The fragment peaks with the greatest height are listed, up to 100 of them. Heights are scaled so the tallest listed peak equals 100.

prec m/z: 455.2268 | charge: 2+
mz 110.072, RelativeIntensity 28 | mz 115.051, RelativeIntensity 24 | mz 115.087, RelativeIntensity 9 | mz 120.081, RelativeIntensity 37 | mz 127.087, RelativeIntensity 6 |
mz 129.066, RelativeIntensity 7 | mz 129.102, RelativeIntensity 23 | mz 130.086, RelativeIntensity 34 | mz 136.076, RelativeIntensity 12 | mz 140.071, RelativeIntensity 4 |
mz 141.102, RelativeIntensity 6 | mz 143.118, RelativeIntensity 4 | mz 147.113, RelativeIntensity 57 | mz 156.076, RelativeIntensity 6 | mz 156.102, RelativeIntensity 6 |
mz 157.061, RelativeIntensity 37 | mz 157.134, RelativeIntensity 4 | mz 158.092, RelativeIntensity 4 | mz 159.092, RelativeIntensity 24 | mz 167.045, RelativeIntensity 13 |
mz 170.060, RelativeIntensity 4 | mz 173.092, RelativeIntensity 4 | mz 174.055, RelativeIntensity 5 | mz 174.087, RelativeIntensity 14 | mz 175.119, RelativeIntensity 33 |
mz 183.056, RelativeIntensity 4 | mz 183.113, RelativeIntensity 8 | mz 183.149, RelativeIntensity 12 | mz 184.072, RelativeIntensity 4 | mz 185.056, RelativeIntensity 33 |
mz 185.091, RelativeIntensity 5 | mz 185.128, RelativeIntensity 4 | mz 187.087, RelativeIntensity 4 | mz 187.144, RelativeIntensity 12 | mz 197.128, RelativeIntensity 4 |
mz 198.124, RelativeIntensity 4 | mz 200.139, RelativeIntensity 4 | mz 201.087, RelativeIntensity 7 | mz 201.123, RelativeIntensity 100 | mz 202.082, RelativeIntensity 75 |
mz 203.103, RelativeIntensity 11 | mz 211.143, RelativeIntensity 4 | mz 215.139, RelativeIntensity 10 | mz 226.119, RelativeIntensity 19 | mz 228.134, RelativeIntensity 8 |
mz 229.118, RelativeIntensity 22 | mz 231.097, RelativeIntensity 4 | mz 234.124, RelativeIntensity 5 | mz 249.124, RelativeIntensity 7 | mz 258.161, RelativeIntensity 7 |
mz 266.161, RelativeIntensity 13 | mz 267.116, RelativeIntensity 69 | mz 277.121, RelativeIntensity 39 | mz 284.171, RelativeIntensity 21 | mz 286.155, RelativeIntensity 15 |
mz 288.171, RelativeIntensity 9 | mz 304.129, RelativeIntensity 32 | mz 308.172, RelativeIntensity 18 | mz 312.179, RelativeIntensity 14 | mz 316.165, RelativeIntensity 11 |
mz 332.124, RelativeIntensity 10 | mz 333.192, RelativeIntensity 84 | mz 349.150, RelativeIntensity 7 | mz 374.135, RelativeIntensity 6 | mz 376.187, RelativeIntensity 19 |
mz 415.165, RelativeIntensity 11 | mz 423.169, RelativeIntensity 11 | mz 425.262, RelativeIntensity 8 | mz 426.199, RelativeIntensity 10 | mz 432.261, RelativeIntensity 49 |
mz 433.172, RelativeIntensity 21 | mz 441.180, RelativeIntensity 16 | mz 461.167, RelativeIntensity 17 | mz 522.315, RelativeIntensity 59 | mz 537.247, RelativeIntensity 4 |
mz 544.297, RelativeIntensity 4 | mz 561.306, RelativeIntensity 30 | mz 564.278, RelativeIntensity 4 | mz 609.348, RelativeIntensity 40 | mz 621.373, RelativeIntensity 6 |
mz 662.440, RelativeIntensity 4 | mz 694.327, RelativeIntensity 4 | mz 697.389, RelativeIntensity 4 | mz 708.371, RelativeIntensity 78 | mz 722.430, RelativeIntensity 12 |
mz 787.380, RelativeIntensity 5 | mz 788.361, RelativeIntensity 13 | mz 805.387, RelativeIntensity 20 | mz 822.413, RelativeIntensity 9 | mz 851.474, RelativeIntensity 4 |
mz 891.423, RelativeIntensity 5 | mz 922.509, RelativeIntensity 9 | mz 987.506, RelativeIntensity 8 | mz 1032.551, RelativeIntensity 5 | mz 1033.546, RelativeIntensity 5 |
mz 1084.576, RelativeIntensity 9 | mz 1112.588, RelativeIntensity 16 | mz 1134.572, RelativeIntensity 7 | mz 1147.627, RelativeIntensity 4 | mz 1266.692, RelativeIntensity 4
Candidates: {"SNFEVWK": 0.99}
PTMs: none; Calculated mass: 908.4392 Da; Precursor error: -0.2 ppm; Explained intensity: 38%; Bond coverage: 6 of 6; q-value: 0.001
Peak annotations:
| m/z | ion |
|---|---|
| 333.192 | y(2) |
| 708.371 | y(5) |
| 202.082 | b(2) |
| 147.113 | y(1) |
| 432.261 | y(3) |
| 120.081 | imm. F |
| 130.086 | y(1)-NH3 |
| 185.056 | b(2)-NH3 |
| 561.306 | y(4) |
| 159.092 | imm. W |
| 129.102 | y(1)-H2O |
| 805.387 | y(6)-NH3 |
| 376.187 | internal FEV |
| 461.167 | b(4)-NH3 |
| 174.087 | a(2) |
| 316.165 | y(2)-NH3 |
| 332.124 | b(3)-NH3 |
| 822.413 | y(6) |
| 349.150 | b(3) |
| 184.072 | b(2)-H2O |

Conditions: The study covers Spodoptera frugiperda and Trichoplusia ni. Experimental condition: strain: Sf21; material: cells; extract: tryptic peptides, high pH reversed-phase prefractionated; method: MaxQuant Andromeda peak list, HCD FTMS. Proteolysis was carried out with trypsin. The peak lists were processed by MaxQuant, which moves fragments of known charge to their 1+ m/z.